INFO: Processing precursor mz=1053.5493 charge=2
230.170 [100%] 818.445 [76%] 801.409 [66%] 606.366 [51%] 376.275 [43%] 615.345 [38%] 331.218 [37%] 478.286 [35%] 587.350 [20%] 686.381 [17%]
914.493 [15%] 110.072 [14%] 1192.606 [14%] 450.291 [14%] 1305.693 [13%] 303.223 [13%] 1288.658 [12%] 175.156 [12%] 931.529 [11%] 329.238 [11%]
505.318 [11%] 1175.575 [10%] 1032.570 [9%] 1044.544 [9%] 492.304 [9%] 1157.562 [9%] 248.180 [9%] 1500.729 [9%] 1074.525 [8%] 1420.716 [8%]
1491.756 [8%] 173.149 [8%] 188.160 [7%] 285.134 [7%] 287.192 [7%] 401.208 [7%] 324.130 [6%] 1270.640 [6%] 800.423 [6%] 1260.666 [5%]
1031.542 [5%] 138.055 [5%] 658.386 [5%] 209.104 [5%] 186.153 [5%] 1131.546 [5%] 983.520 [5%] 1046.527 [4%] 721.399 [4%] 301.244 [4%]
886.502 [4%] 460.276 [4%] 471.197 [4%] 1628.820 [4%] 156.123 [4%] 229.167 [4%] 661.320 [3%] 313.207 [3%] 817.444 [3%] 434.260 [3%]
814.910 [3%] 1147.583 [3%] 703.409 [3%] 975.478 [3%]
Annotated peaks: 376.28: y1; 505.32: y2; 606.37: y3; 721.40: y4; 818.45: y5; 931.53: y6; 1032.57: y7; 1192.61: y8; 1305.69: y9; 1420.72: y10; 1491.76: y11; 1628.82: y12; 814.91: y12^2; 331.22: b1; 478.29: b2; 615.35: b3; 686.38: b4; 801.41: b5; 914.49: b6; 1074.53: b7; 1175.58: b8; 1288.66: b9; 1500.73: b11; 460.28: b2-H2O; 1157.56: b8-H2O; 1270.64: b9-H2O; 303.22: a1; 450.29: a2; 587.35: a3; 658.39: a4; 886.50: a6; 1046.53: a7; 1147.58: a8; 1260.67: a9; 1044.54: prec-H2O^2; 209.10: int. HA; 285.13: int. FH; 324.13: int. HAD; 471.20: int. FHAD; 110.07: imm(H); 230.17: intact tag
Candidates, best first:
#1 (tmt)-TFHADIC(cam)TLPDTEK(tmt): 99%
Modifications: a TMT 6/10/11-plex tag on the N-terminus, carbamidomethylation on C7 and a TMT 6/10/11-plex tag on K14
Calculated mass: 2105.0869 Da
Bond coverage: 13 of 13
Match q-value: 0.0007
From protein: Albumin (ALB, P02769)
Location: 531-544
Observed mass: 2105.084 Da

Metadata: Sample: Bos taurus. Sample details: material: serum. Digestion protease: trypsin. The measurements were made on Q Exactive.